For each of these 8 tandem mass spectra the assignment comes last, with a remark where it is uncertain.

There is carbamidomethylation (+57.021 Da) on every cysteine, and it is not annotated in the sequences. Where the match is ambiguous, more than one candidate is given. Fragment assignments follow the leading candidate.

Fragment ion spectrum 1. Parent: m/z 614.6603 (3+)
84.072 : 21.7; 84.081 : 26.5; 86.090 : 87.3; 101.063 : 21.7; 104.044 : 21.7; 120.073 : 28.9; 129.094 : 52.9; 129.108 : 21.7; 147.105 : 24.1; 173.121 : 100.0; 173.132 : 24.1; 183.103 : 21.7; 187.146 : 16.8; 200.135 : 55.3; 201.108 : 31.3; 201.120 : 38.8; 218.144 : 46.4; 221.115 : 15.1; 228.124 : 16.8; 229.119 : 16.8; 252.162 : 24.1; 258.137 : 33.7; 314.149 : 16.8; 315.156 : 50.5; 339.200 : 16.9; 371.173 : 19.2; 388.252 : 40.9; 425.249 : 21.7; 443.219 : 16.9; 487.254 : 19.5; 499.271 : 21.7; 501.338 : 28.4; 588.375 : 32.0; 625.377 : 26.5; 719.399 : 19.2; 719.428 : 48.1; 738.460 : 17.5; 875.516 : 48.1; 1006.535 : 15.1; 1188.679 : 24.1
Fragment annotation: 218.144 -> y2; 388.252 -> y4; 501.338 -> y5; 588.375 -> y6; 719.399 -> y7; 875.516 -> y9; 1006.535 -> y10; 201.120 -> b2; 101.063 -> y2-NH3++; 625.377 -> b6-H3PO4; 738.460 -> b7-H3PO4; 84.081 -> imm K-NH3
Best hit: TVNLKS[Phospho]IMGVMSLGIAK (prob. 0.85) or T[Phospho]VNLKSIMGVMSLGIAK (prob. 0.15)

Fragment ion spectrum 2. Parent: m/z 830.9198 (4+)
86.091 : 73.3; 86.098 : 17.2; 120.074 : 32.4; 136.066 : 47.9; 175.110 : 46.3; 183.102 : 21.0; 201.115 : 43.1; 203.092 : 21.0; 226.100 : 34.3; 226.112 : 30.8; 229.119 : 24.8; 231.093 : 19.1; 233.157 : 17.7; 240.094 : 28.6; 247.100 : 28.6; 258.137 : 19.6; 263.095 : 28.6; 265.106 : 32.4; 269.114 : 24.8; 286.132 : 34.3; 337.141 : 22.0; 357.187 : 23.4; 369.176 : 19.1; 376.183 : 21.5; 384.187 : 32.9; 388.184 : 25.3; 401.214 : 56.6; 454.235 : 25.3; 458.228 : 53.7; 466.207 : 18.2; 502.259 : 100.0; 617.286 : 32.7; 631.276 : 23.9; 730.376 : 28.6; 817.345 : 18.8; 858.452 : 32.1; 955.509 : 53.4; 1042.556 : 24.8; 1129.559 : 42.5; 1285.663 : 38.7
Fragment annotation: 401.214 -> y3; 201.115 -> y3++; 502.259 -> y4; 617.286 -> y5; 730.376 -> y6; 1129.559 -> y10; 1285.663 -> y12; 384.187 -> y3-NH3; 388.184 -> b3-H2O; 631.276 -> b5-H2O; 817.345 -> b7-NH3; 454.235 -> internal PQLD; 458.228 -> internal QLDT; 86.098 -> imm L/I
Best hit: EYLNEQGVTEVDGILFDLGVSSPQLDTPER (prob. 0.60)

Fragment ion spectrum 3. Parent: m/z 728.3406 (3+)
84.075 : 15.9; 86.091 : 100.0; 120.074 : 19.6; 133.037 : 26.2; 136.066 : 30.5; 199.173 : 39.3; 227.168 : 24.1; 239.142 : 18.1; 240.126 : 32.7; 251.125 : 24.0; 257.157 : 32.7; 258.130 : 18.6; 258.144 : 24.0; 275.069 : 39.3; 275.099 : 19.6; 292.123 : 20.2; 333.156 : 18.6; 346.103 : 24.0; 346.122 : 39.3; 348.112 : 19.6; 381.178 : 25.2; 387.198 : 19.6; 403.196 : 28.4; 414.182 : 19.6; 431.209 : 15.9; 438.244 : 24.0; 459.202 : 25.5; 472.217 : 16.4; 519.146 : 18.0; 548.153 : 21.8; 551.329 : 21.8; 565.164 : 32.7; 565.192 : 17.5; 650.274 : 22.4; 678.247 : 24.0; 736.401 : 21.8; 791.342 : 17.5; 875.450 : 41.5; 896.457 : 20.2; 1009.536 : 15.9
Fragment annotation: 551.329 -> y4; 736.401 -> y6; 258.144 -> y2-NH3; 791.342 -> b7-H2O
Best hit: ILCGYSDIT[Phospho]ALCNAIYQK (prob. 0.30) or ILCGYS[Phospho]DITALCNAIYQK (prob. 0.20)

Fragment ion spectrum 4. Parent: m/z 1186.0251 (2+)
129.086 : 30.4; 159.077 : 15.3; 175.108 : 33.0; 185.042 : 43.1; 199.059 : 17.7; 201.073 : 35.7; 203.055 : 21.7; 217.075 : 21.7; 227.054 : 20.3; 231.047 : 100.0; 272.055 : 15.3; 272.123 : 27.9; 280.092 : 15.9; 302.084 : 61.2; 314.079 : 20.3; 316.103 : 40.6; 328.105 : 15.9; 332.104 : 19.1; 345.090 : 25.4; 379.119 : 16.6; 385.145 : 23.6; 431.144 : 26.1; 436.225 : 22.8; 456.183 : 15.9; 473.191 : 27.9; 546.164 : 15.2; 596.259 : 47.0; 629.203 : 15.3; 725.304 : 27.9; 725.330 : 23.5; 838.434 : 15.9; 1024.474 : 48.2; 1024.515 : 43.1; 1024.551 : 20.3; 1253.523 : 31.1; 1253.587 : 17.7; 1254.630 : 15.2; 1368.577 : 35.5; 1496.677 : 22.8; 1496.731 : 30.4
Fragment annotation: 436.225 -> y3; 596.259 -> y4; 725.304 -> y5; 1024.474 -> y7; 1253.523 -> y9; 1368.577 -> y10; 1496.677 -> y11; 431.144 -> b4; 546.164 -> b5; 629.203 -> b6-H2O
Best hit: DDAEDTDIKDNDWIECFNR (prob. 0.99)

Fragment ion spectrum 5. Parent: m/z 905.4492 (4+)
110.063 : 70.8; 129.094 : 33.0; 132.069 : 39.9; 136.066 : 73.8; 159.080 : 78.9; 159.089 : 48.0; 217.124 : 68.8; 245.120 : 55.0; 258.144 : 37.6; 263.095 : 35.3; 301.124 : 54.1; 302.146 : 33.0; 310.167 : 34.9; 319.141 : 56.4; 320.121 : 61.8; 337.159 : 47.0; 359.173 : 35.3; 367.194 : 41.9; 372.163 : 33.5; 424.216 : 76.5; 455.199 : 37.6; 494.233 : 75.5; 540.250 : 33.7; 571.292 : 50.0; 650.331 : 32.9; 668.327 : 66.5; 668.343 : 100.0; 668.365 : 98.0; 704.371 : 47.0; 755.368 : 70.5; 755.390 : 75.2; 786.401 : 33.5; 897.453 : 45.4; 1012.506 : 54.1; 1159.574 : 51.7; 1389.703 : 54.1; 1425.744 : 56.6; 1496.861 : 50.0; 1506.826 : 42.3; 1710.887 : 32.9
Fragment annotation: 367.194 -> y3; 424.216 -> y4; 571.292 -> y5; 668.343 -> y6; 755.368 -> y7; 897.453 -> y9; 337.159 -> b3; 1425.744 -> b13; 1710.887 -> b15; 704.371 -> b13-H2O++; 258.144 -> internal GTV; 359.173 -> internal PFGG
Best hit: QAHYIADRLQAGTVWVNCYNVFDAASPFGGYK (prob. 0.90)

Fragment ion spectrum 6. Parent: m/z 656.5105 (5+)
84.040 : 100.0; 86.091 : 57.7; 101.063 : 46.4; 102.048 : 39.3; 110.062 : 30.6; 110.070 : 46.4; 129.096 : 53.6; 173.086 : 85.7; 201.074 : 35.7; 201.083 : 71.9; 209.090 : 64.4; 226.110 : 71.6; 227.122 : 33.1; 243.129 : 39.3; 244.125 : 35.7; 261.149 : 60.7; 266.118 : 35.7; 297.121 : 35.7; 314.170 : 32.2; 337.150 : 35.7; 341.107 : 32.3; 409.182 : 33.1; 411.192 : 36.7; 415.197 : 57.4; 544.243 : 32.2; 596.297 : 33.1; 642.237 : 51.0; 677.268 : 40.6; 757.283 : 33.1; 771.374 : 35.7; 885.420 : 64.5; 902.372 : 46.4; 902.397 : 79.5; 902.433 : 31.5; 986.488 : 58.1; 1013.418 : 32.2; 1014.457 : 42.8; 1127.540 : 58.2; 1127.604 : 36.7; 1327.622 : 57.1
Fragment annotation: 677.268 -> y6; 902.397 -> y8; 314.170 -> b3; 1327.622 -> b11; 244.125 -> y2-NH3; 1013.418 -> y9-NH3; 110.070 -> imm H
Best hit: AEIENNLEREEVVQGQTTAHQPQEGDDNK (prob. 0.60)

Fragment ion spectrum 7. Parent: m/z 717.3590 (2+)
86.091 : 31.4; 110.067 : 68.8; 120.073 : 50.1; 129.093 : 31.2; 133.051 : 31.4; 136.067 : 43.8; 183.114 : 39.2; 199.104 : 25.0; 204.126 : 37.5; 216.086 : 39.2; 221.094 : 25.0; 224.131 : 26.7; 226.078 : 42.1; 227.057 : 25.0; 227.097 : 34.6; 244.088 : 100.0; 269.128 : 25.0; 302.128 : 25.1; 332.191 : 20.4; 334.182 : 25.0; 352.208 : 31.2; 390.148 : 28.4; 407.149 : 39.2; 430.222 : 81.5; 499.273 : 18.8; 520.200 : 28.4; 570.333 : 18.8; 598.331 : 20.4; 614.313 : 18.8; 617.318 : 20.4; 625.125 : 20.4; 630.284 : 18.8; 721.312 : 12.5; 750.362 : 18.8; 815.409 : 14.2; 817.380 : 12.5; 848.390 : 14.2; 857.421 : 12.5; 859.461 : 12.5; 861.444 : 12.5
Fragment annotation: 430.222 -> y4; 244.088 -> b2; 407.149 -> b3; 226.078 -> b2-H2O
Best hit: DQYFLTHVPEGK (prob. 0.90)

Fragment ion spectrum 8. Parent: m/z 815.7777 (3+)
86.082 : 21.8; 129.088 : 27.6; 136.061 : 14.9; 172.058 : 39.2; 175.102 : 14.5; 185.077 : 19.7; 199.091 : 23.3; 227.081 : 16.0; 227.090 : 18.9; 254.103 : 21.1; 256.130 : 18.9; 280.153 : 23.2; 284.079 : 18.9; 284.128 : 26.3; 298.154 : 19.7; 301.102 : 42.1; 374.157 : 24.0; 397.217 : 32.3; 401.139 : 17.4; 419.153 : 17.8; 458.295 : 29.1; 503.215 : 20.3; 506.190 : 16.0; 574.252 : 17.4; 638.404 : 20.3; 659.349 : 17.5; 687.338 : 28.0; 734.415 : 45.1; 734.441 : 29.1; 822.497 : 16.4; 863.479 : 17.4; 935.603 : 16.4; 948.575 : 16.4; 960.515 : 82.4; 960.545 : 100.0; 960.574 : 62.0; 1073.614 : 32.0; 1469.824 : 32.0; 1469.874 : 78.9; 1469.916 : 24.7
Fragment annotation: 734.415 -> y6; 960.515 -> y8; 1073.614 -> y9; 1469.824 -> y12
Best hit: GNEYSPSIKPWILPEFEALVR (prob. 0.60)

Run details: This one is from Bacillus subtilis. Proteins were digested with trypsin. Spectra were acquired on TripleTOF 5600.